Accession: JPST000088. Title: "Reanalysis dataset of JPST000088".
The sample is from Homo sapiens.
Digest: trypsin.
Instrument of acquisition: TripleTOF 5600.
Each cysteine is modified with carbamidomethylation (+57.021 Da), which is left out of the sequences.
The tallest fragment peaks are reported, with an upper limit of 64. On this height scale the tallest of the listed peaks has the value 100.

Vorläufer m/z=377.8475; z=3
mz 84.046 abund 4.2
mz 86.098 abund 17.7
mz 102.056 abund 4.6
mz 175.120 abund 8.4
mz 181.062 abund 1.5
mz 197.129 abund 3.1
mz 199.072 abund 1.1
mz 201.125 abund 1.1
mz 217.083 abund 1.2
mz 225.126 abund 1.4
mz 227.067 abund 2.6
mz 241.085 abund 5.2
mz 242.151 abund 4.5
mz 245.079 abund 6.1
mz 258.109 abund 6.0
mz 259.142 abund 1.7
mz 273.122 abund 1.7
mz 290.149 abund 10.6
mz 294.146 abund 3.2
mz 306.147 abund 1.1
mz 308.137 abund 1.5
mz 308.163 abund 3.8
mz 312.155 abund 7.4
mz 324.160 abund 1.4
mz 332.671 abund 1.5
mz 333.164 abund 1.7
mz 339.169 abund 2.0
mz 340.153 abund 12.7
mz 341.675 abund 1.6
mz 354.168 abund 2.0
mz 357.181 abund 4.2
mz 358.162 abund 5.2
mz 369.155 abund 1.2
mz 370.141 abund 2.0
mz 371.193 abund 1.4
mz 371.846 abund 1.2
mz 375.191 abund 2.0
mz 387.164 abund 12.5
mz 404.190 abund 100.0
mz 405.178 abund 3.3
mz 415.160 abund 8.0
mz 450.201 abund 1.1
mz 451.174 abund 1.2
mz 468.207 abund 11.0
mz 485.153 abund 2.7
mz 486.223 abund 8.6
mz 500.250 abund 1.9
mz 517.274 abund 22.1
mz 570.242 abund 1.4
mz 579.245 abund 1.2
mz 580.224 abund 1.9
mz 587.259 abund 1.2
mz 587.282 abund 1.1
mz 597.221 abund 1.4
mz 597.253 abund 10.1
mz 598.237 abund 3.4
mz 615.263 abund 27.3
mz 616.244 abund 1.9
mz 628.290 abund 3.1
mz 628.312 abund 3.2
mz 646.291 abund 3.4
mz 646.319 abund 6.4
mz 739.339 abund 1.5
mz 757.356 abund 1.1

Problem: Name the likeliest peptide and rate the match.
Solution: EDLQELNDR
Reliability: 99%

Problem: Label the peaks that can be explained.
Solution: 84.046: E-H2O immonium; 86.098: L/I immonium; 102.056: a1; 175.120: y1; 217.083: a2; 227.067: b2-H2O; 242.151: LQ internal; 245.079: b2; 258.109: QE internal; 259.142: y4++; 273.122: y2-NH3; 290.149: y2; 340.153: b3-H2O; 357.181: DLQ internal; 358.162: b3; 371.193: LQE internal; 371.846: parent-H2O+++; 387.164: y3-NH3; 404.190: y3; 468.207: b4-H2O; 486.223: b4; 500.250: y4-NH3; 517.274: y4; 597.253: b5-H2O; 598.237: b5-NH3; 615.263: b5; 628.312: y5-H2O; 646.319: y5; 757.356: y6-NH3

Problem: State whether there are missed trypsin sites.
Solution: Missed sites: 0.